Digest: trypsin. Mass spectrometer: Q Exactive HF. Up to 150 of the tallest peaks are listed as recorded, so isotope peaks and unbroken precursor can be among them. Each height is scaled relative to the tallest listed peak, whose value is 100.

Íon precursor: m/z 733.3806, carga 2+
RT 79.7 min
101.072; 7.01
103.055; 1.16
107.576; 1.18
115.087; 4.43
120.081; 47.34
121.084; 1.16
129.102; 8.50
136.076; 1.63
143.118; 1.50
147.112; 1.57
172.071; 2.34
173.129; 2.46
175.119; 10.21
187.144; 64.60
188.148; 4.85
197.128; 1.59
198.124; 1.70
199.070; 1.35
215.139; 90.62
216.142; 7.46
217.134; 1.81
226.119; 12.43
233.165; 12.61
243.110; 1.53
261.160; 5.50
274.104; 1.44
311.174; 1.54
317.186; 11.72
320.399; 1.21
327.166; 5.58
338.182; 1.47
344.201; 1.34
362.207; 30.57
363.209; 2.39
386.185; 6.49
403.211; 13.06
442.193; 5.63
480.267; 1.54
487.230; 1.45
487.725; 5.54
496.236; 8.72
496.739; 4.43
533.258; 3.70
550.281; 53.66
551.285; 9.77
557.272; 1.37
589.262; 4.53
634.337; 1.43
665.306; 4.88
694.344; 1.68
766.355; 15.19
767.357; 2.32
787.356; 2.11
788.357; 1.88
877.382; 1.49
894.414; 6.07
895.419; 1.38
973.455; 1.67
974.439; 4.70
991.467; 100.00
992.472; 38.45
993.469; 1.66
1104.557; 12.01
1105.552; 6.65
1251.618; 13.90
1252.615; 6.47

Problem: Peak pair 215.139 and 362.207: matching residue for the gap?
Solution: A gap of 147.068 fits phenylalanine (F), residue mass 147.068.

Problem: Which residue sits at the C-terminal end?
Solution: It is arginine (R).

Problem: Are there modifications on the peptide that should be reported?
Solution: No reportable modification.

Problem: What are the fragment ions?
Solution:
175.119  y1+ +R
403.211  y3+ +PM
550.281  y4+ +F
665.306  y5+ +D
766.355  y6+ +T
894.414  y7+ +Q
991.467  y8+ +P
496.236  y8++
1104.557  y9+ +L
1251.618  y10+ +F
215.139  b2+ +TL
362.207  b3+ +F
386.185  y3-NH3+
533.258  y4-NH3+
877.382  y7-NH3+
973.455  y8-H2O+
974.439  y8-NH3+
487.230  y8-H2O++
487.725  y8-NH3++
197.128  b2-H2O+
344.201  b3-H2O+
187.144  a2+
198.124  int(PQ-CO)
226.119  int(PQ)
233.165  int(LF-CO)
261.160  int(LF)
327.166  int(PQT)
442.193  int(PQTD)
589.262  int(PQTDF)
101.072  imm(Q)
120.081  imm(F)
121.084  imm(F) 13C
188.148  a2+ 13C
216.142  b2+ 13C
363.209  b3+ 13C
496.739  y8++ 13C
551.285  y4+ 13C
767.357  y6+ 13C
895.419  y7+ 13C
992.472  y8+ 13C
993.469  y8+ 13C2
1105.552  y9+ 13C
1252.615  y10+ 13C

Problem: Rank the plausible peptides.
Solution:
1) TLFLPQTDFPMR (confident)

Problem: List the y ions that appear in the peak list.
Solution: y1, y3, y4, y5, y6, y7, y8, y9 and y10.